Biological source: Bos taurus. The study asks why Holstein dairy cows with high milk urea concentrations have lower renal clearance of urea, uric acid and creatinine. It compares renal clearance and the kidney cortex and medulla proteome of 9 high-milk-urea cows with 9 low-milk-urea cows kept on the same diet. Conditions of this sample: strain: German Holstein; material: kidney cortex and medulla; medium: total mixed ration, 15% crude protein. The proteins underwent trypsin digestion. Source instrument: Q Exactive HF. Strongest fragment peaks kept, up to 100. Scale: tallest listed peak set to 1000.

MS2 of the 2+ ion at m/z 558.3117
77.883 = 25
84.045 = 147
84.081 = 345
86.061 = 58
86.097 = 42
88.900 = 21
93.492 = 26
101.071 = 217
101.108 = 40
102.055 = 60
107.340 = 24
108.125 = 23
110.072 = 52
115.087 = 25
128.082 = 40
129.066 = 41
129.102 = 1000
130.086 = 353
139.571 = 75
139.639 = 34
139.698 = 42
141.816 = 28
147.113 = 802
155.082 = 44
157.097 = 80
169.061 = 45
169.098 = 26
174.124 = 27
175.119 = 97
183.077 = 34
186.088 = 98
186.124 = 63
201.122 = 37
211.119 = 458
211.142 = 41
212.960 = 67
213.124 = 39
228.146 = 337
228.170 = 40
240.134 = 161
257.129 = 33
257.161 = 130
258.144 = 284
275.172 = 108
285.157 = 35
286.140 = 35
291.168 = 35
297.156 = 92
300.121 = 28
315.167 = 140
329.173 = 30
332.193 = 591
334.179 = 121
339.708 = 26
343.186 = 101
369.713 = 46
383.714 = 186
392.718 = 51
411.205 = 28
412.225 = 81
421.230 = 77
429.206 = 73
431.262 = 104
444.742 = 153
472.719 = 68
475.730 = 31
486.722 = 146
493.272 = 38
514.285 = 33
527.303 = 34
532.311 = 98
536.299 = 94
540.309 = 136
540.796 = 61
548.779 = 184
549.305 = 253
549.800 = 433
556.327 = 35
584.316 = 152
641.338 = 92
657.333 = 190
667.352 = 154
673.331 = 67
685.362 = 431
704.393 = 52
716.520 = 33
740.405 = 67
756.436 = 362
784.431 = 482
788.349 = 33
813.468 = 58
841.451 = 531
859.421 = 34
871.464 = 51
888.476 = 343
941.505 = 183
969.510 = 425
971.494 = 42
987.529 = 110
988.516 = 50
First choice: ARP[+15.9949]ATATVGQK (75%)
Neutral mass: 1114.609 Da
Fragment assignments: 129.102 y1-H2O+ | 147.113 y1+ | 332.193 y3+ | 841.451 b9+ | 784.431 b8+ | 211.119 b2-NH3+ | 549.800 parent-NH3++ | 685.362 b7+ | 969.510 b10+ | 756.436 a8+ | 130.086 y1-NH3+ | 84.081 immonium K-NH3 | 888.476 y9+ | 228.146 b2+ | 258.144 y2-NH3+ | 549.305 parent-H2O++ | 101.071 immonium Q | 383.714 b8-H2O++ | 667.352 b7-H2O+ | 444.742 y9++ | 584.316 b6+ | 84.045 immonium Q-NH3 | 315.167 y3-NH3+ | 257.161 y2-H2O+ | 334.179 b7-H2O++ | 275.172 y2+ | 431.262 y4+ | 343.186 b7++ | 532.311 y5+ | 186.088 internal-GQ | 412.225 b4+ | 157.097 internal-VG | 421.230 b9++ | 704.393 y7+ | 392.718 b8++ | 101.108 immonium K | 201.122 internal-TV | 286.140 internal-P[+15.9949]AT | 285.157 internal-VGQ | 514.285 y10-NH3++